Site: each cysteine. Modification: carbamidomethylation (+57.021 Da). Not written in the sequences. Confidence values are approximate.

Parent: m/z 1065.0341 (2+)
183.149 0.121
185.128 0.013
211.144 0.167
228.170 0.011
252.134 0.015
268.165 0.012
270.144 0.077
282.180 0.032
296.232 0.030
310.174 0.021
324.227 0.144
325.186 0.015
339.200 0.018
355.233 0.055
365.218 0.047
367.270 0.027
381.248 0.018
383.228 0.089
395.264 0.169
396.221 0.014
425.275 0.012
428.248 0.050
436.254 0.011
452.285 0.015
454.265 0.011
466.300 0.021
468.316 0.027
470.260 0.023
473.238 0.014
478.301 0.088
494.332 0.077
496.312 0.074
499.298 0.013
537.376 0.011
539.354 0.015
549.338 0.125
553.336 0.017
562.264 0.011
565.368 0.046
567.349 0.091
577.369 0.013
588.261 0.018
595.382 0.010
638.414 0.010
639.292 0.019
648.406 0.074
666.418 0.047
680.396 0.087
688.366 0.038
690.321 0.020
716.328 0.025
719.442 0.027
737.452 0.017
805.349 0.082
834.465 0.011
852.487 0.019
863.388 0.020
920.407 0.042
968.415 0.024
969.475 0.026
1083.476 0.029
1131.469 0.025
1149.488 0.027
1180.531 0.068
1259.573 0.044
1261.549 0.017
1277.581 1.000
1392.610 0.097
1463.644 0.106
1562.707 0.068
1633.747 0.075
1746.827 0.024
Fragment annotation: 310.17: y2, 473.24: y3, 588.26: y4, 716.33: y5, 863.39: y6, 920.41: y7, 1083.48: y8, 1180.53: y9, 1277.58: y10, 639.29: y10++, 1392.61: y11, 1463.64: y12, 1562.71: y13, 1633.75: y14, 1746.83: y15, 270.14: b3, 383.23: b4, 496.31: b5, 567.35: b6, 666.42: b7, 737.45: b8, 852.49: b9, 1259.57: y10-H2O, 252.13: b3-H2O, 365.22: b4-H2O, 478.30: b5-H2O, 549.34: b6-H2O, 648.41: b7-H2O, 719.44: b8-H2O, 834.47: b9-H2O, 355.23: a4, 468.32: a5, 539.35: a6, 183.15: internal-PI-CO, 185.13: internal-IA, 211.14: internal-PI, 282.18: internal-API, 324.23: internal-PII, 395.26: internal-APII, 494.33: internal-PIIAV, 562.26: internal-PPYGF, 565.37: internal-PIIAVA, 690.32: internal-PPYGFQ
Putative peptide: TAPIIAVADPPYGFQDYYK [firm, 99%]
PTMs: none
Precursor error: +0.9 ppm
Share of listed intensity explained: 83%
Bond coverage: 15 of 18

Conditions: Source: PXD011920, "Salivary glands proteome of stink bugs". Conditions of this sample: material: salivary glands (mature females); extract: soluble protein, trypsin digest. Digestion of the proteins employed trypsin. Instrument for these spectra: Q Exactive Plus.